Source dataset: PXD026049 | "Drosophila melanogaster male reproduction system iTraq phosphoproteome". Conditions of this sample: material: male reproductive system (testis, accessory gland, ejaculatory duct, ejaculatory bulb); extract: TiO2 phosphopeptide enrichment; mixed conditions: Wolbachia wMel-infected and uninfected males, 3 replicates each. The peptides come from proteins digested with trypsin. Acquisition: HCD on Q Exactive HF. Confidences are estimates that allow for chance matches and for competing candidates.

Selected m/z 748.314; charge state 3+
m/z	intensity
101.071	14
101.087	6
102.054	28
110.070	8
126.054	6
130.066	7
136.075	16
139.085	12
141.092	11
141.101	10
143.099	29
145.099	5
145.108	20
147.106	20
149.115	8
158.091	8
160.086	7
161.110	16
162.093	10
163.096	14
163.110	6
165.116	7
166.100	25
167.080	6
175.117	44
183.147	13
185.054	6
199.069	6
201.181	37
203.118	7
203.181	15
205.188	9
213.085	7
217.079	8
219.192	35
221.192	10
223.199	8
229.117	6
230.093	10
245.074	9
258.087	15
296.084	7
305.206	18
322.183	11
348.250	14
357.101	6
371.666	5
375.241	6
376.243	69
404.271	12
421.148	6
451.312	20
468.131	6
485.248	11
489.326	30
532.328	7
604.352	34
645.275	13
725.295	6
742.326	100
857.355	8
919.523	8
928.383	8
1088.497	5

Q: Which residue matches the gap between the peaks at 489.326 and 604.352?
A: A residue mass of 115.027, that of aspartate (D), matches the observed gap of 115.026.

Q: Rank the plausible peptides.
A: [iTRAQ8plex]-ALDQS[Phospho]DGDEADPC[Carbamidomethyl]YFR
Reliability: 99%

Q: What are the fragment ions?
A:
m/z 101.071: immonium Q
m/z 102.054: immonium E
m/z 136.075: immonium Y
m/z 158.091: y1-17
m/z 175.117: y1
m/z 213.085: int(DP)
m/z 217.079: int(DE-28)
m/z 229.117: int(LD)
m/z 230.093: int(PC[Carbamidomethyl]-28)
m/z 245.074: int(DE)
m/z 258.087: int(PC[Carbamidomethyl])
m/z 305.206: cleaved tag
m/z 322.183: y2
m/z 348.250: a1
m/z 371.666: y5(2+)
m/z 376.243: b1
m/z 421.148: int(PC[Carbamidomethyl]Y)
m/z 485.248: y3
m/z 489.326: b2
m/z 604.352: b3
m/z 645.275: y4
m/z 725.295: y5-17
m/z 742.326: y5
m/z 857.355: y6
m/z 928.383: y7
m/z 1088.497: b8-98

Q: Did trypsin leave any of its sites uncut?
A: No missed cleavages.

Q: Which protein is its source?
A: FI19406p1 (Dmel\CG9861, Q9W1S3), residues 579 to 594 (shared; other genes: 1).

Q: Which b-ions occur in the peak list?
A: b1, b2 and b3.